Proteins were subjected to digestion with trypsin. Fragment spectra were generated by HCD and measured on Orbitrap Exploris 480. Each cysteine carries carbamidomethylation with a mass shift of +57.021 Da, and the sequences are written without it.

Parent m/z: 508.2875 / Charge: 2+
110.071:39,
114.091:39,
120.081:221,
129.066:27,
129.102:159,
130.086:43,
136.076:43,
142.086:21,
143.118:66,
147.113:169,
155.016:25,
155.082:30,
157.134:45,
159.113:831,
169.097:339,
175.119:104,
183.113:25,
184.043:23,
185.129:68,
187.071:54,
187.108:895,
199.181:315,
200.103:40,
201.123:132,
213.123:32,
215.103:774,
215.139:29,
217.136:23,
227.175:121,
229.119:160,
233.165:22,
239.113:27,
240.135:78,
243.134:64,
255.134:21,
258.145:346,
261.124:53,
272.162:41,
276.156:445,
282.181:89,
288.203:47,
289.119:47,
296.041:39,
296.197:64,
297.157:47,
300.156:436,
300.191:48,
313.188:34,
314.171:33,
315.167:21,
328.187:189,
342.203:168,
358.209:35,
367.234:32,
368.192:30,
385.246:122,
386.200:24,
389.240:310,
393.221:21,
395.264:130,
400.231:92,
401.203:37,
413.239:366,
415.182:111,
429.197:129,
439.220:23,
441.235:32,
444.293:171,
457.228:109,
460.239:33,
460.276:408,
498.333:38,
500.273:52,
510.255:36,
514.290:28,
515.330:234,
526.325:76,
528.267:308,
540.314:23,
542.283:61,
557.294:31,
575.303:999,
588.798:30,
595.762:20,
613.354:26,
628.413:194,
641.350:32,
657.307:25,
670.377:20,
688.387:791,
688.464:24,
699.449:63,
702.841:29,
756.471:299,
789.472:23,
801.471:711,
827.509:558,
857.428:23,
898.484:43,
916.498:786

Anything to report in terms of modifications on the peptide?
The answer is no.

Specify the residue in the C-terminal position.
It is lysine (K).

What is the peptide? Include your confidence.
VDLIDAIEK
Chance of being right: 0.99

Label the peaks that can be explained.
129.102 (y1-H2O), 130.086 (y1-NH3), 147.113 (y1), 157.134 (AI-CO internal), 185.129 (AI internal), 187.071 (DA internal), 187.108 (a2), 199.181 (LI-CO internal), 201.123 (DL-CO internal), 215.103 (b2), 215.139 (IE-CO internal), 227.175 (LI internal), 229.119 (DL internal), 243.134 (IE internal), 258.145 (y2-H2O), 276.156 (y2), 300.156 (IDA internal), 300.191 (a3), 314.171 (AIE internal), 328.187 (b3), 342.203 (DLI internal), 389.240 (y3), 413.239 (LIDA internal), 429.197 (DAIE internal), 457.228 (DLID internal), 460.276 (y4), 557.294 (y5-H2O), 575.303 (y5), 670.377 (y6-H2O), 688.387 (y6), 801.471 (y7), 898.484 (y8-H2O), 916.498 (y8)

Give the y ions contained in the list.
y1, y2, y3, y4, y5, y6, y7 and y8.

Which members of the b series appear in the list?
b2 and b3.

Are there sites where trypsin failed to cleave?
None present.

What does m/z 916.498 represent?
The peak at m/z 916.498 belongs to y8, i.e. the last 8 residues (DLIDAIEK), charge 1+.